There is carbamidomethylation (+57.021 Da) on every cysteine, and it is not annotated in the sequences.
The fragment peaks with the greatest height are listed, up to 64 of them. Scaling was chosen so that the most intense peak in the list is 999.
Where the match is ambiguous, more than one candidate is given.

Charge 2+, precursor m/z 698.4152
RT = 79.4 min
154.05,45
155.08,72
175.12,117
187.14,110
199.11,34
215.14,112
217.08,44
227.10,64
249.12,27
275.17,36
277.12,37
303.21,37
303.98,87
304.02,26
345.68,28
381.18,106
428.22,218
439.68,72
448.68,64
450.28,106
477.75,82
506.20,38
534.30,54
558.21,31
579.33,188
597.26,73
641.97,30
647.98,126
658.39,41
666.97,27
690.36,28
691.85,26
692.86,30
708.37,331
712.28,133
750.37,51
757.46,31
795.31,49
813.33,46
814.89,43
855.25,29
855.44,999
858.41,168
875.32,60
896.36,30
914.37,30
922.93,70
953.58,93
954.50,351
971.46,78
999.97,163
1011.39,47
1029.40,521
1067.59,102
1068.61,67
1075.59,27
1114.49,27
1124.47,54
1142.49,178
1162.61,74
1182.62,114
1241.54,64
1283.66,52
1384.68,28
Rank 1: TLIDPVVAAGALQK [90%]
Modified residues: none
Chemical formula: C63H110N16O19
Calculated monoisotopic mass: 1394.8133 Da
Precursor error: +1.8 ppm
Intensity explained: 8%
Taxon: Danio rerio
Labelled peaks: a2 at 187.14 | b2 at 215.14 | y2 at 275.17 | y7 at 658.39 | y8 at 757.46 | y10 at 953.58 | y11 at 1068.61

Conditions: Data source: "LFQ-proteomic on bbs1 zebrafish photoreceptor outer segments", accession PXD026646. Sample from Danio rerio. Sample conditions: material: photoreceptor outer segments (retina); genotype: bbs1 knockout; time: adult, 5 months; extract: sucrose gradient enriched outer segments. Proteolytic enzyme: trypsin. How were the spectra acquired? On Q Exactive HF, using HCD.